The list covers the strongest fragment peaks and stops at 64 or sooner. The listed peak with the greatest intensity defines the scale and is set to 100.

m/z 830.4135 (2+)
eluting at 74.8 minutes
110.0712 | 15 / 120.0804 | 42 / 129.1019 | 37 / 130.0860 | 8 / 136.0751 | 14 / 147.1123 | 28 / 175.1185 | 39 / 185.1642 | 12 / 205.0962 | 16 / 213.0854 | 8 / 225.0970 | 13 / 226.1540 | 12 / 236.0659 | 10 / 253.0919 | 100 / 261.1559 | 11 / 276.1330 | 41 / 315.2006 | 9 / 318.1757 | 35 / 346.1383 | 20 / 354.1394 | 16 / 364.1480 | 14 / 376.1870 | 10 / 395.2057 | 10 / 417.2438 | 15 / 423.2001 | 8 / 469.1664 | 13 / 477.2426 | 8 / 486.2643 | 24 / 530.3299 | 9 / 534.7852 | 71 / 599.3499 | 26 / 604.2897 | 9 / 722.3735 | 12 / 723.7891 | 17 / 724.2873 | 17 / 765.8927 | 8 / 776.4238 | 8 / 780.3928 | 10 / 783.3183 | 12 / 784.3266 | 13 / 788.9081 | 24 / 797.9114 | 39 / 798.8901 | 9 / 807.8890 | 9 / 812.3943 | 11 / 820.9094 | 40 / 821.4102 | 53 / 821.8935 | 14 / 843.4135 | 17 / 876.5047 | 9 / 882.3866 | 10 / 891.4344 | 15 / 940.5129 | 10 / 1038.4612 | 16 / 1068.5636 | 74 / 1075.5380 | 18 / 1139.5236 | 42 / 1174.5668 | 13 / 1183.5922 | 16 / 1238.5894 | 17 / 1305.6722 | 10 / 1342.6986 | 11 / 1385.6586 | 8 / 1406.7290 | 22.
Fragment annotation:
175.12 y1
486.26 y4
599.35 y5
843.41 y7
1068.56 y9
534.79 y9^2
1183.59 y10
722.37 y12^2
765.89 y13^2
364.15 b3
1174.57 b10
346.14 b3-H2O
821.41 prec-H2O^2
821.89 prec-NH3^2
376.19 int FLD
120.08 immonium F
Sequences that fit:
1) ESFLDPKEDIPVDR (confidence 99%)
PTMs: none; Mass error: -1.6 ppm; Intensity explained: 35%; Cleavages seen: 9 of 13; Protein: GYF domain-containing protein (AXG93_1962s1710, A0A176WEG7); Neutral mass: 1658.812 Da; Residues the ladder does not order: P6-K7, E8-D9, P11-D13
Probable second peptide in the scan: GFAFVTM[Oxidation]STVEEAQK (2+, m/z 830.90): y1 147.11, b2 205.10, b3 276.13, b4 423.20, y5 604.29, y8 891.43, y10 1139.52, y11 1238.59, y12 1385.66

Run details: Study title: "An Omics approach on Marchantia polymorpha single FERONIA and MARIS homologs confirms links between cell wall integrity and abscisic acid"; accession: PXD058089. Material from Marchantia polymorpha was analysed. Experimental condition: run type: fraction series; material: thallus with rhizoids; pooled conditions: Tak-1, Tak-2, Mpfer-1, Mpmri-1; extract: strong cation exchange fractionation; fraction: SCX fraction 7. Protease for the digest: trypsin. Instrument and fragmentation method: Q Exactive Plus, HCD.